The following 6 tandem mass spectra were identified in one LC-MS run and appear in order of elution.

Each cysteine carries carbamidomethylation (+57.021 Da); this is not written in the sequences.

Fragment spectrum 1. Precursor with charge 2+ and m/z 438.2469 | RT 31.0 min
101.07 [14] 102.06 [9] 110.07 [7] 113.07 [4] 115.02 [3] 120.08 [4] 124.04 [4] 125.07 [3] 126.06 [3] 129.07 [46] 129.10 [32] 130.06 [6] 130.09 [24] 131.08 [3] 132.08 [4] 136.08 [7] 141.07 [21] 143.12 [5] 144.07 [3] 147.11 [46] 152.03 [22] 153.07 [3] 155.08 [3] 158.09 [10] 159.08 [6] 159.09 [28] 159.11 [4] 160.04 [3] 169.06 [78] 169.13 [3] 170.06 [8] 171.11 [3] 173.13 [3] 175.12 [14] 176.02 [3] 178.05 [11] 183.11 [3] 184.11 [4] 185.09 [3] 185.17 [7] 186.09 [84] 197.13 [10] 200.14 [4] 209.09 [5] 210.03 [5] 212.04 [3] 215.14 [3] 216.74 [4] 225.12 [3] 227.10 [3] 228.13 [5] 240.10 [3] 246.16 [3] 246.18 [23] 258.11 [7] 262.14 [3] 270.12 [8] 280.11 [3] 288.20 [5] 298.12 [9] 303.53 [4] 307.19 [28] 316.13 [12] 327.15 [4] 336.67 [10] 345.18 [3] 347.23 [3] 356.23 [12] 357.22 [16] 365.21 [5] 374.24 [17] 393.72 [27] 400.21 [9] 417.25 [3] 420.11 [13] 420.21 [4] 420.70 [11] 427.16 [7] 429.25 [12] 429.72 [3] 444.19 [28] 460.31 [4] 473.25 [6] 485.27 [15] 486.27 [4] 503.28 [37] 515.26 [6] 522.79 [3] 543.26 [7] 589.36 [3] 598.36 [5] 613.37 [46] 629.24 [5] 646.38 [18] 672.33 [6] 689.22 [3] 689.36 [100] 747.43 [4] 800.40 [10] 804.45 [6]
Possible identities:
1. AGTGELTVK: 0.99
Modifications: none
Cleavages seen: 8 of 8
Peak labels:
* 147.11 = y1
* 246.18 = y2
* 347.23 = y3
* 460.31 = y4
* 589.36 = y5
* 646.38 = y6
* 747.43 = y7
* 804.45 = y8
* 129.07 = b2
* 129.10 = y1-H2O
* 130.09 = y1-NH3
* 365.21 = y7-H2O++
* 393.72 = y8-H2O++
* 101.07 = a2
* 102.06 = imm E

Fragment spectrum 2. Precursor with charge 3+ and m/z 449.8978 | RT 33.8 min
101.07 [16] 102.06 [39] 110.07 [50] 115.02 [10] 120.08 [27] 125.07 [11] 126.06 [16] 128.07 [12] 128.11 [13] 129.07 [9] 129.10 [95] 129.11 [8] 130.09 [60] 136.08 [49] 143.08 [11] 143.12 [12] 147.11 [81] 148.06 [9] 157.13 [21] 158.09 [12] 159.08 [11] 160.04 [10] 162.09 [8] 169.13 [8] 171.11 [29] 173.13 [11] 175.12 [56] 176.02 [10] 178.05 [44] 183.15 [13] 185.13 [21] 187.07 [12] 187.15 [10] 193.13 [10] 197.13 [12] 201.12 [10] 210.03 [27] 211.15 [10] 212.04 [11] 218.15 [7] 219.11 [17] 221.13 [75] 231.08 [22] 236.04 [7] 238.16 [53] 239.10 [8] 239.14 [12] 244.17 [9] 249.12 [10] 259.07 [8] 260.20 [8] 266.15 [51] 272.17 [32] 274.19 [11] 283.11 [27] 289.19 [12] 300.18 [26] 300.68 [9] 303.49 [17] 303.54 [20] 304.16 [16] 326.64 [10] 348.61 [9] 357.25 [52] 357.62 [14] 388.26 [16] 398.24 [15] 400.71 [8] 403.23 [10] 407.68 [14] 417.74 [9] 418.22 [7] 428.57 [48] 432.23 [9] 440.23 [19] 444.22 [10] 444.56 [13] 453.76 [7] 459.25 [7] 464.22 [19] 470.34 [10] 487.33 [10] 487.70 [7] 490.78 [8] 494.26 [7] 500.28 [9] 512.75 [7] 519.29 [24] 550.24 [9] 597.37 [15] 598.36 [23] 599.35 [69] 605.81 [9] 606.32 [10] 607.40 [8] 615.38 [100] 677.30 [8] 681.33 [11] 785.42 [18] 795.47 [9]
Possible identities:
1. M(ox)YGGQSTHIPLK: 0.99
Modifications: oxidation on M1
Cleavages seen: 8 of 11
Peak labels:
* 147.11 = y1
* 260.20 = y2
* 357.25 = y3
* 470.34 = y4
* 607.40 = y5
* 795.47 = y7
* 398.24 = y7++
* 490.78 = y9++
* 519.29 = y10++
* 129.10 = y1-H2O
* 130.09 = y1-NH3
* 453.76 = y8-NH3++
* 487.70 = b9-NH3++
* 283.11 = a2
* 428.57 = precursor-CH4SO+++
* 444.22 = precursor-NH3+++
* 101.07 = imm Q
* 110.07 = imm H
* 136.08 = imm Y
* 444.56 = precursor-NH3+++ 13C

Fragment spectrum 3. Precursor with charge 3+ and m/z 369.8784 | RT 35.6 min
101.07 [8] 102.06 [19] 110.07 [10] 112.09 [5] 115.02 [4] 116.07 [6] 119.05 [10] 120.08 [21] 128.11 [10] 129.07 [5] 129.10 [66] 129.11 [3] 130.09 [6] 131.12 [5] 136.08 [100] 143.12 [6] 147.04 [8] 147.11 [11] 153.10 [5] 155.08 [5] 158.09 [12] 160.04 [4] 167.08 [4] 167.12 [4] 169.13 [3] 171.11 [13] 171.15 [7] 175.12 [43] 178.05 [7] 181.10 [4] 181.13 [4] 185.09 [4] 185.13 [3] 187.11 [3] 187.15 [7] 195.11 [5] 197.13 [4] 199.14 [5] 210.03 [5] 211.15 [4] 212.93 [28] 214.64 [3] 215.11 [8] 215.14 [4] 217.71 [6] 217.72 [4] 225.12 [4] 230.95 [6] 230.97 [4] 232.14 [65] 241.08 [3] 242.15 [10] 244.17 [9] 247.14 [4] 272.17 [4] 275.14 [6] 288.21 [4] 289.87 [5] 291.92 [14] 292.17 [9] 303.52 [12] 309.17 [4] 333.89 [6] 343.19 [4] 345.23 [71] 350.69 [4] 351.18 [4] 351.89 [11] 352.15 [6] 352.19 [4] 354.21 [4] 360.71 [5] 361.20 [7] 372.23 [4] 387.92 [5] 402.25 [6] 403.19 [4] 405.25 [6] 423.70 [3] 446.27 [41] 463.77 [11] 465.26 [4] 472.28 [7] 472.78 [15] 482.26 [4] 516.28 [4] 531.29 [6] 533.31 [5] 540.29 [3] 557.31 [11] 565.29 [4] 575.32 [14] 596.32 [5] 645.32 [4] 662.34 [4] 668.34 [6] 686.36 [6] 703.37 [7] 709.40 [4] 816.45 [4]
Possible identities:
1. YKLQETLGR: 0.99
Modifications: none
Cleavages seen: 8 of 8
Peak labels:
* 175.12 = y1
* 232.14 = y2
* 345.23 = y3
* 446.27 = y4
* 575.32 = y5
* 703.37 = y6
* 352.19 = y6++
* 816.45 = y7
* 472.78 = y8++
* 292.17 = b2
* 405.25 = b3
* 533.31 = b4
* 158.09 = y1-NH3
* 215.11 = y2-NH3
* 214.64 = y4-H2O++
* 557.31 = y5-H2O
* 463.77 = y8-H2O++
* 275.14 = b2-NH3
* 516.28 = b4-NH3
* 645.32 = b5-NH3
* 143.12 = internal LG-CO
* 171.11 = internal LG
* 187.15 = internal TL-CO
* 197.13 = internal TL-H2O
* 215.14 = internal TL
* 242.15 = internal LQ
* 101.07 = imm Q
* 102.06 = imm E
* 112.09 = imm R-NH3
* 129.11 = imm R
* 136.08 = imm Y

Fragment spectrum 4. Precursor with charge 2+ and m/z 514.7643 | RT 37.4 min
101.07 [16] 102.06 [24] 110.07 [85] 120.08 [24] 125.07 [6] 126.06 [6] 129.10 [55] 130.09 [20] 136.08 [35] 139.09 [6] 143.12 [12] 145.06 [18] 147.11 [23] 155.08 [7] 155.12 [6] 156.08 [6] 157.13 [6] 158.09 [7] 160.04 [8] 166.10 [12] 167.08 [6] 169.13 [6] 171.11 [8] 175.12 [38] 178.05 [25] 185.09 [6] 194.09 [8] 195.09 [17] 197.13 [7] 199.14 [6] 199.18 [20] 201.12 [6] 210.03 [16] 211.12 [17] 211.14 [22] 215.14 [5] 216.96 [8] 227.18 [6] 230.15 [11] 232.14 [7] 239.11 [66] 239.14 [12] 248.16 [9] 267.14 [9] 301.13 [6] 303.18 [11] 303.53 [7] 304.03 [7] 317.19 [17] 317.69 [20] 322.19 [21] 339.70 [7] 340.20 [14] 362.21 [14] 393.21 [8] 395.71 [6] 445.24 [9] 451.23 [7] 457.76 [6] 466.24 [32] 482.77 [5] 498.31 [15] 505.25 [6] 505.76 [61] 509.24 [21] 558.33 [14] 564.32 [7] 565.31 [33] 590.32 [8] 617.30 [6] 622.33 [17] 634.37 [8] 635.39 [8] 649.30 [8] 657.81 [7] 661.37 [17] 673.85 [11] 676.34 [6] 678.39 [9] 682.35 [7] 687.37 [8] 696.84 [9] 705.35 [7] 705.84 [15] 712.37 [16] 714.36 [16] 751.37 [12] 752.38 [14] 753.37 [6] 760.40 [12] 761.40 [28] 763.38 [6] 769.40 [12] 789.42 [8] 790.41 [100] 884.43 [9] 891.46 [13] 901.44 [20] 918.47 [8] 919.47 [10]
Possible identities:
1. HTPEIEFR: 0.99
Modifications: none
Cleavages seen: 6 of 7
Peak labels:
* 175.12 = y1
* 322.19 = y2
* 451.23 = y3
* 564.32 = y4
* 790.41 = y6
* 395.71 = y6++
* 891.46 = y7
* 239.11 = b2
* 158.09 = y1-NH3
* 211.12 = a2
* 505.76 = precursor-H2O++
* 102.06 = imm E
* 110.07 = imm H
* 120.08 = imm F

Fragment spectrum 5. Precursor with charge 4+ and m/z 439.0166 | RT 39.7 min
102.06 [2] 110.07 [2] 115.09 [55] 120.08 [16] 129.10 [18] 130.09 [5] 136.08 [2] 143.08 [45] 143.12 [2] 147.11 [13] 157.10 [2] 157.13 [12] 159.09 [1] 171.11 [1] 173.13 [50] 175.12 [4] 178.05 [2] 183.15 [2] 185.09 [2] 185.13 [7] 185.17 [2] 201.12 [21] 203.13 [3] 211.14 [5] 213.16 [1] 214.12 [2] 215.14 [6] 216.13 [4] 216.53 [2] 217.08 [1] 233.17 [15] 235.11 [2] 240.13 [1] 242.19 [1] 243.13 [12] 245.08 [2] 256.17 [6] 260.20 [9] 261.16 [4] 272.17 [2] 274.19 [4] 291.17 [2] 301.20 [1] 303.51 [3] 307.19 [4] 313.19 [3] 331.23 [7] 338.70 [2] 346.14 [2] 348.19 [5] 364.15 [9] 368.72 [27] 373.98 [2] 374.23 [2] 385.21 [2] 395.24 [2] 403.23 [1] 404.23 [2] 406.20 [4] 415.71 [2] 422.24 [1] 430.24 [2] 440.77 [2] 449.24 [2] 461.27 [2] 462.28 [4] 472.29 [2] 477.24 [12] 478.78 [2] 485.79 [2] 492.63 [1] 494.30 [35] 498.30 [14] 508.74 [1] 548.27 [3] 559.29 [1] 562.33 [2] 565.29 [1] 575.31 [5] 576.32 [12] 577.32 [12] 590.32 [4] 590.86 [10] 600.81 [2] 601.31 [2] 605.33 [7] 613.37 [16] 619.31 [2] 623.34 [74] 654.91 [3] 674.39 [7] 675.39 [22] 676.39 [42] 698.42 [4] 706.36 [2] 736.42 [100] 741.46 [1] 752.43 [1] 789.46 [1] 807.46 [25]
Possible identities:
1. IFPSKPITQKPLEVR: 0.90
Modifications: none
Cleavages seen: 10 of 14
Peak labels:
* 175.12 = y1
* 274.19 = y2
* 403.23 = y3
* 613.37 = y5
* 307.19 = y5++
* 741.46 = y6
* 485.79 = y8++
* 590.86 = y10++
* 654.91 = y11++
* 698.42 = y12++
* 498.30 = y13+++
* 373.98 = y13++++
* 261.16 = b2
* 562.33 = b10-NH3++
* 233.17 = a2
* 102.06 = imm E
* 120.08 = imm F
* 374.23 = y13++++ 13C
Likely co-fragmented peptide: AAIEYAIK/2 at m/z 439.75, with b2 143.08, y1 147.11, b3 256.17, y2 260.20, y3 331.23, b4 385.21, y4 494.30, b5 548.27, b6 619.31, y5 623.34, y6 736.42, y7 807.46

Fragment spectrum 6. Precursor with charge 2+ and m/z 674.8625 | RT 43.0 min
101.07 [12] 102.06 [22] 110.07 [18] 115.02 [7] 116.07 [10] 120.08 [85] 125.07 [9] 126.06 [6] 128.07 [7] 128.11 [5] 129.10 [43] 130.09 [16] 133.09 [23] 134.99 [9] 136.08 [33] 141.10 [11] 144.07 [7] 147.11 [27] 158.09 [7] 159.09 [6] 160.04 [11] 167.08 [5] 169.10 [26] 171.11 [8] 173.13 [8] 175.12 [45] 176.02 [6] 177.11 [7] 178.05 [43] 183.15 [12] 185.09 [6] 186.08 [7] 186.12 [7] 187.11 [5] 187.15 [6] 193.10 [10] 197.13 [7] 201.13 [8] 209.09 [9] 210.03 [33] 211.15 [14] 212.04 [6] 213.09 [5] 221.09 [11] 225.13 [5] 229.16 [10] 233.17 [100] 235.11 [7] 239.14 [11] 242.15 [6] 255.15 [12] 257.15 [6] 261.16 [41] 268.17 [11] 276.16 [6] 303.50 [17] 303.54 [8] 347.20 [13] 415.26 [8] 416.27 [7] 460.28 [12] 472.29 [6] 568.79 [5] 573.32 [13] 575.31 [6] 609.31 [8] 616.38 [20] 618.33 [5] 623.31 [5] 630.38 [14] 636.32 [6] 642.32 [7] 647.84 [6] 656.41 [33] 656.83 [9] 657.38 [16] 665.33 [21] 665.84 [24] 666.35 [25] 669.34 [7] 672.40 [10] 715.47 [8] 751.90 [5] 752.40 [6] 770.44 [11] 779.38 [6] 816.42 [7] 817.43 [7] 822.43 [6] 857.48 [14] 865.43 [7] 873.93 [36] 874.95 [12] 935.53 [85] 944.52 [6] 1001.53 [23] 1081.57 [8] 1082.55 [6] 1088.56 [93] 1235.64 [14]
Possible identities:
1. IFSGSSNPVLAEK: 0.99
Modifications: none
Cleavages seen: 11 of 12
Peak labels:
* 147.11 = y1
* 276.16 = y2
* 347.20 = y3
* 460.28 = y4
* 656.41 = y6
* 770.44 = y7
* 857.48 = y8
* 944.52 = y9
* 1001.53 = y10
* 1088.56 = y11
* 1235.64 = y12
* 618.33 = y12++
* 261.16 = b2
* 129.10 = y1-H2O
* 130.09 = y1-NH3
* 609.31 = y12-H2O++
* 233.17 = a2
* 665.84 = precursor-H2O++
* 666.35 = precursor-NH3++
* 102.06 = imm E
* 120.08 = imm F

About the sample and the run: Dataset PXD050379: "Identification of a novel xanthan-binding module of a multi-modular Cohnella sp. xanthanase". The sample was sourced from Cohnella sp. Proteolytic enzyme: trypsin. Fragmentation: HCD; instrument: Q Exactive HF.